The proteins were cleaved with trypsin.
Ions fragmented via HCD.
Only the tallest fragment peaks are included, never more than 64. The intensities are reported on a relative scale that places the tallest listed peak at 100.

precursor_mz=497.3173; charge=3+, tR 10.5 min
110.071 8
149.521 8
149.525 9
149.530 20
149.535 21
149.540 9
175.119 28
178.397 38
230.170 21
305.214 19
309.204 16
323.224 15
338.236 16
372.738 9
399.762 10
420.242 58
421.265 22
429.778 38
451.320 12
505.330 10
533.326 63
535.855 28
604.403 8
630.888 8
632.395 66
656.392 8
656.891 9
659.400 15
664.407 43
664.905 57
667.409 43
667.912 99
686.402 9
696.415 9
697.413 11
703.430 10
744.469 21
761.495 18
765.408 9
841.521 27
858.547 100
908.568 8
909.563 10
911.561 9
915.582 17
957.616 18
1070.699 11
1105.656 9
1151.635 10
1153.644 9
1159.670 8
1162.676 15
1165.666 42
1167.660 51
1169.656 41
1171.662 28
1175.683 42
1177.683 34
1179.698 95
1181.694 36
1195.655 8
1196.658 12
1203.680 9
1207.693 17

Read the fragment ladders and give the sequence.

For precursor m/z 497.3173 and charge 3+: neutral mass 1488.930 Da.

y ladder, starting at 19.018 for water plus a proton, read from the C-terminus:
y1 175.119: +156.101 = R
y? 761.495: +586.376 = residues not identified by this step
y? 858.547: +97.052 = P
y? 957.616: +99.069 = V
y? 1070.699: +113.083 = L/I
Remaining mass between the last y ion and MH+: 419.24 = D with the terminal +304.21

b ions: N-terminus first, starting mass one proton (1.007):
b1 420.242: +419.235 = D with the terminal +304.21
b2 533.326: +113.084 = L/I
b3 632.395: +99.069 = V

Together the steps give (+304.21)-DLVP<gap 586.376>R, with each open stretch written as its mass. Each L may be isoleucine.

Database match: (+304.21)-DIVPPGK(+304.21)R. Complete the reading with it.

PGK(+304.21) accounts for the 586.376 gap (calc. 586.376).
The whole peptide comes to 1488.927 Da, against 1488.930 measured.

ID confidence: high
Peaks accounted for:
- 175.119: y1
- 305.214: whole tag
- 372.738: y4-NH3²⁺
- 420.242: b1
- 421.265: y5-NH3²⁺
- 429.778: y5²⁺
- 505.330: a2
- 533.326: b2
- 535.855: y7²⁺
- 604.403: a3
- 632.395: b3
- 744.469: y4-NH3
- 761.495: y4
- 841.521: y5-NH3
- 858.547: y5
- 957.616: y6
- 1070.699: y7